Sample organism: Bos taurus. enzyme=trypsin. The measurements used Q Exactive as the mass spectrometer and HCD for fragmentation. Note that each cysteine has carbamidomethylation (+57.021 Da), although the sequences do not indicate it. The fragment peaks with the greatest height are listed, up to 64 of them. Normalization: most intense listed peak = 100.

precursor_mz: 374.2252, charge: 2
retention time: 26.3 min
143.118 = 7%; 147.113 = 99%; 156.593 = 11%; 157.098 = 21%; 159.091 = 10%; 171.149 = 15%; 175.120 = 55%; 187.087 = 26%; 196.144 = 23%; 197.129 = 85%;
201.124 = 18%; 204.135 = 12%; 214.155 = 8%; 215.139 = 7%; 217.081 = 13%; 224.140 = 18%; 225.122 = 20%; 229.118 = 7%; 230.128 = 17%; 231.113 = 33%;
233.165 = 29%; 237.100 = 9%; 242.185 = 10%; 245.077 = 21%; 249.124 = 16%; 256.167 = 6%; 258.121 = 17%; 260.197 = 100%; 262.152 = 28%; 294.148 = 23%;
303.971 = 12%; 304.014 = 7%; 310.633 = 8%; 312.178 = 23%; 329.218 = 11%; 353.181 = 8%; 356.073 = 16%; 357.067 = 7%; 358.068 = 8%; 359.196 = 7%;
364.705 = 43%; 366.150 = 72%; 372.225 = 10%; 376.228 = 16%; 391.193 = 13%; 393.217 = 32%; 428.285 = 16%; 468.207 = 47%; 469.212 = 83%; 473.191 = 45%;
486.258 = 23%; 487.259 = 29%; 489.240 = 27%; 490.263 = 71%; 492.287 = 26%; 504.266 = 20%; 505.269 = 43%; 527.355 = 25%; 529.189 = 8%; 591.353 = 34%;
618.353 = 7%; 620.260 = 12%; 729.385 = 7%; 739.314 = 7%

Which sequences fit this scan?
* GVVVVM[Oxidation]K, 99%

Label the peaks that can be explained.
y1 147.113, b2 157.098, b3 256.167, y2 294.148, y3-CH4SO 329.218, y3 393.217, y4-CH4SO 428.285, y4 492.287, y5-CH4SO 527.355, y5 591.353